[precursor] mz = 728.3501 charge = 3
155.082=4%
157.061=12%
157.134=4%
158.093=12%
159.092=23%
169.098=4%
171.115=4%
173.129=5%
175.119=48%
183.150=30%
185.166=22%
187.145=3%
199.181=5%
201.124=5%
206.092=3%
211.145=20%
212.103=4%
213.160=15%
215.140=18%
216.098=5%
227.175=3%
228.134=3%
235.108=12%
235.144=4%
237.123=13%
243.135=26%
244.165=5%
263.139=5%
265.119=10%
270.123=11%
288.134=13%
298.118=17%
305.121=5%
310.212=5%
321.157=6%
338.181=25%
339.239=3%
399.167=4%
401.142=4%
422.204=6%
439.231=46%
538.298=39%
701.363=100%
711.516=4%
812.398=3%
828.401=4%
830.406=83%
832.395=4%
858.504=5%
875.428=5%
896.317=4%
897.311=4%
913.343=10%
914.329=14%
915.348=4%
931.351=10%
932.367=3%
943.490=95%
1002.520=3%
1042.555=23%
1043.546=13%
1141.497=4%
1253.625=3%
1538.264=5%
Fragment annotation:
701.363	y5
943.490	y7
830.406	y6
175.119	y1
439.231	y3
538.298	y4
183.150	internal-PL-CO
243.135	internal-LE
338.181	y2
1042.555	y8
159.092	immonium W
185.166	internal-LV-CO
211.145	internal-PL
215.140	internal-LE-CO
298.118	b2-H2O
213.160	internal-LV
914.329	b8-NH3
237.123	internal-TY-CO
288.134	a2
158.093	y1-NH3
931.351	b8
265.119	internal-TY
913.343	b8-H2O
422.204	y3-NH3
321.157	y2-NH3
875.428	y15-NH3++
173.129	internal-VT-CO
263.139	internal-YV
310.212	internal-PLV
216.098	internal-TN
201.124	internal-VT
235.144	internal-YV-CO
155.082	internal-GP
399.167	b3-H2O
1141.497	b10
401.142	internal-NDNG
812.398	y6-H2O
Assignment: EWTNNDNGPLVLEYVTYR (99%)
Theoretical neutral mass: 2182.0331 Da
Mass error: -2.1 ppm
Protein match: Pyruvate dehydrogenase E1 component subunit alpha, mitochondrial (SMACR_05316, A0A8S8ZWJ1)
Taxon: Sordaria macrospora
Residues whose order the peaks leave open: E1-G8, P9-L10

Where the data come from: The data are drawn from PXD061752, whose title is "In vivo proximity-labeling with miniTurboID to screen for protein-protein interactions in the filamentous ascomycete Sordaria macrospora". Sample origin: Sordaria macrospora. Conditions of this sample: material: mycelium, biotin affinity-enriched proteins; medium: Biomalt maize medium. Digestion enzyme: trypsin. The measurements were made on Q Exactive HF. The peak lists were processed by MaxQuant, which moves fragments of known charge to their 1+ m/z.